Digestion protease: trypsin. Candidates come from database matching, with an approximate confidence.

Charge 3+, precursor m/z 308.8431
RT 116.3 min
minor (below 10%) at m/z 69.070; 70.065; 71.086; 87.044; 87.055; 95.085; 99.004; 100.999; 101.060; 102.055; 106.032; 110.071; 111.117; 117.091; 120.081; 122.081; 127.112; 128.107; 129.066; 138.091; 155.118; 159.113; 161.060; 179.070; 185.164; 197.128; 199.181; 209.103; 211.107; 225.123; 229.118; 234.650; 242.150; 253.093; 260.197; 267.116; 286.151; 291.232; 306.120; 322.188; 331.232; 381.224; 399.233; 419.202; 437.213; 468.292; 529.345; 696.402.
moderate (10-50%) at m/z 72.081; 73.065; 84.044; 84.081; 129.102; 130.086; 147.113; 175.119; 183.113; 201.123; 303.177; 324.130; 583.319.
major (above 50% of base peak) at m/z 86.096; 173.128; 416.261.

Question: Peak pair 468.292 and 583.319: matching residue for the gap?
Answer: Spacing 115.027 -> aspartate (D), residue mass 115.027.

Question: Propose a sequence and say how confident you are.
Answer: EVIDHALK (prob. 0.99)

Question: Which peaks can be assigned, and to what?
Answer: immonium L/I at 86.096, immonium V at 72.081, y5 at 583.319, immonium K-17 at 84.081, y1-18 at 129.102, a2 at 201.123, immonium E-18 at 84.044, y1 at 147.113, int(DHA) at 324.130, y1-17 at 130.086, y6 at 696.402, immonium H at 110.071, y4(2+) at 234.650, int(IDHA) at 437.213, y3 at 331.232, y4 at 468.292, y2 at 260.197, b2-18 at 211.107, b2 at 229.118, a1 at 102.055, int(HAL) at 322.188

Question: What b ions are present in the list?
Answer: b2.

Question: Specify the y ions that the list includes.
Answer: y1, y2, y3, y4, y5 and y6.